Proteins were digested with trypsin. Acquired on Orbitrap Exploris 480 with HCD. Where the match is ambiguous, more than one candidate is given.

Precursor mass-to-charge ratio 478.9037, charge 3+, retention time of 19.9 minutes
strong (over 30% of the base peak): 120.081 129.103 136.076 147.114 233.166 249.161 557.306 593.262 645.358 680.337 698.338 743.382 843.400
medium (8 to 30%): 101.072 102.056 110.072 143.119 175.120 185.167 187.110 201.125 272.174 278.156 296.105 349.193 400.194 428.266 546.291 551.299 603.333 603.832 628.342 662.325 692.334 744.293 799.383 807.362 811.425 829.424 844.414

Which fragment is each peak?
y1 = 147.114, y2 = 278.156, y3 = 349.193, y5 = 593.262, y6 = 692.334, y7 = 807.362, b4 = 428.266, b5 = 557.306, b6 = 628.342, b7 = 743.382, y1-H2O = 129.103, y12-H2O²⁺ = 680.337, immonium E = 102.056

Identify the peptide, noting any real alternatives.
GRLTEADVDEAMK (prob. 99%)

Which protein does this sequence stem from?
Signal recognition particle protein (ffh, A0A6N7IRU8, Desulfofundulus thermobenzoicus), residues 21 to 33 (not unique: other genes encoding it, 1).